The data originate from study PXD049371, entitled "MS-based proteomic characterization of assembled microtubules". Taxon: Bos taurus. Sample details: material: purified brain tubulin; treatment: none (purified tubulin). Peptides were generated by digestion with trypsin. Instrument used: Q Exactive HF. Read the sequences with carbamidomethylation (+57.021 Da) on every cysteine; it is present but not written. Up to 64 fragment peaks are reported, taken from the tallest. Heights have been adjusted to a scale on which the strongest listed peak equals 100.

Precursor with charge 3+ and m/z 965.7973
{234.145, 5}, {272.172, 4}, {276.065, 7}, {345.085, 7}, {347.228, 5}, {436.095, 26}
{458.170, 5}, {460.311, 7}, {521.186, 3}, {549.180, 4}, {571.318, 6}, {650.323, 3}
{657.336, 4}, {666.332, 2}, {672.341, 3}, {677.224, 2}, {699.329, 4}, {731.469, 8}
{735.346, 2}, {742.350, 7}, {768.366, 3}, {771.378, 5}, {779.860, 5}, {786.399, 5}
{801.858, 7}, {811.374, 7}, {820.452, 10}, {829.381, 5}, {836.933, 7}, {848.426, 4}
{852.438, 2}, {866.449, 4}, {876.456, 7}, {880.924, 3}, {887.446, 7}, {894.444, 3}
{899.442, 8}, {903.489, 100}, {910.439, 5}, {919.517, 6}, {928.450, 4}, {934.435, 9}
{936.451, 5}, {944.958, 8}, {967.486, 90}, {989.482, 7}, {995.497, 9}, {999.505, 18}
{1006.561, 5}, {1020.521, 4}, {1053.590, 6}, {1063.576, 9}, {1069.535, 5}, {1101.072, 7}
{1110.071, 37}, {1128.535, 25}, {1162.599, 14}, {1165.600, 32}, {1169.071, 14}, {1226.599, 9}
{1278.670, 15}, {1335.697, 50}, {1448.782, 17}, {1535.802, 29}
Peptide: CDCLQGFQLTHSLGGGTGSGMGTLLISK
Certainty: confident, 99%
Monoisotopic mass: 2894.3725 Da
Backbone bonds with an ion: 17 of 27
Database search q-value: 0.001
Measured neutral mass: 2894.370 Da
Order taken from the database: C1-D2, G6-L9, G15-T17, G20-M21, G22-L24, S27-K28
Identified fragments: y2 at 234.145, y3 at 347.228, y4 at 460.311, y7 at 731.469, y9 at 919.517, y10 at 1006.561, y11 at 1063.576, y14 at 1278.670, y15 at 1335.697, y16 at 1448.782, y17 at 1535.802, y18^2 at 836.933, y19^2 at 887.446, y23^2 at 1110.071, b2 at 276.065, b3 at 436.095, b4 at 549.180, y21-17^2 at 999.505, y23-18^2 at 1101.072, y24-17^2 at 1165.600, a4 at 521.186